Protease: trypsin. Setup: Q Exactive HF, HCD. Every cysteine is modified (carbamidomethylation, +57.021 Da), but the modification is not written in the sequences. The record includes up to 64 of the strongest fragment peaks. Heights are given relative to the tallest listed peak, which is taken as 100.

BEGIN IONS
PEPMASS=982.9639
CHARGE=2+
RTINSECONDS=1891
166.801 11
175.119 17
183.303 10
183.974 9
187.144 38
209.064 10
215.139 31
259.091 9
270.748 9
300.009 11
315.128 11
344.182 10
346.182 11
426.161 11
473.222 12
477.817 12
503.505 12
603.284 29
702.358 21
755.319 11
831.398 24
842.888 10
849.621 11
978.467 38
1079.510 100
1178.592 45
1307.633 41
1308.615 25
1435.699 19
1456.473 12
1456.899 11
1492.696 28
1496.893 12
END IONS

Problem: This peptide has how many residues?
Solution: Its length is 17 residues.

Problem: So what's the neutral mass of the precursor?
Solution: First m/z − 1.00728, then × 2: 1963.913 Da.

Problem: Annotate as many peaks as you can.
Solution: 175.119 = y1+, 346.182 = y3+, 603.284 = y5+, 702.358 = y6+, 831.398 = y7+, 978.467 = y8+, 1079.510 = y9+, 1178.592 = y10+, 1307.633 = y11+, 1435.699 = y12+, 1492.696 = y13+, 215.139 = b2+, 344.182 = b3+, 473.222 = b4+, 187.144 = a2+, 259.091 = int. EE

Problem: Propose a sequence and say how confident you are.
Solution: TLEEGQEVTFEVEQGNR
Probability correct: 99%
Competing matches: -

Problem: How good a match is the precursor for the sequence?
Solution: The calculated m/z comes out at 982.9634, for an error of +0.5 ppm.

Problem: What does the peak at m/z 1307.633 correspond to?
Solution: m/z 1307.633 is due to y11+, that is, the last 11 residues (EVTFEVEQGNR), charge 1+.

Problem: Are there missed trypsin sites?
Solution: It has none.

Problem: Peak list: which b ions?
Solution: b2, b3 and b4.